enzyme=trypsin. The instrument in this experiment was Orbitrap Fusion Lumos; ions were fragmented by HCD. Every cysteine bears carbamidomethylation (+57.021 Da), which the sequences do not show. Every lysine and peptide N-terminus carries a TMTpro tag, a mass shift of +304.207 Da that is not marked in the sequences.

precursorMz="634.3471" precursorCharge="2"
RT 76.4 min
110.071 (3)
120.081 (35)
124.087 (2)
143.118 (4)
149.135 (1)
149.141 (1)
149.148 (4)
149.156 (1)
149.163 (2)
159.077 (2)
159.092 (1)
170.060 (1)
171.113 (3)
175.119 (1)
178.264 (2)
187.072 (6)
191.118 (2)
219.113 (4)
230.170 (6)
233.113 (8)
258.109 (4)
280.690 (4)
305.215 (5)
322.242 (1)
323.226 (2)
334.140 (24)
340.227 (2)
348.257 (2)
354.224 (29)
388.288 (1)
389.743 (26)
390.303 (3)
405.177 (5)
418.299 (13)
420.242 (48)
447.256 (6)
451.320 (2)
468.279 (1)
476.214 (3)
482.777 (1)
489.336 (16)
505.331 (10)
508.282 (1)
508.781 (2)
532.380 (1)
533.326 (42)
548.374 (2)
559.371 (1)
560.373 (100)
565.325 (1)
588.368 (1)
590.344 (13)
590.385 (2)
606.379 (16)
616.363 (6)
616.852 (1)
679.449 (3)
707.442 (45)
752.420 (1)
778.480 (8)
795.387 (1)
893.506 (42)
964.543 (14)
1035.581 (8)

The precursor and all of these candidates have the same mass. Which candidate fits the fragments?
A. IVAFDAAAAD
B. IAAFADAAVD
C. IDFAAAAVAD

B.

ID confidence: confident, 99%
Marked peaks:
233.113,y_2 +VD
418.299,b_1 +I
489.336,b_2 +A
560.373,b_3 +A
707.442,b_4 +F
778.480,b_5 +A
893.506,b_6 +D
964.543,b_7 +A
1035.581,b_8 +A
390.303,a_1
532.380,a_3
679.449,a_4
143.118,int. AV-CO
159.077,int. AD-CO
171.113,int. AV
187.072,int. AD
191.118,int. AF-CO
219.113,int. AF
258.109,int. ADA
334.140,int. FAD
405.177,int. AFAD
120.081,immonium F
305.215,cleaved tag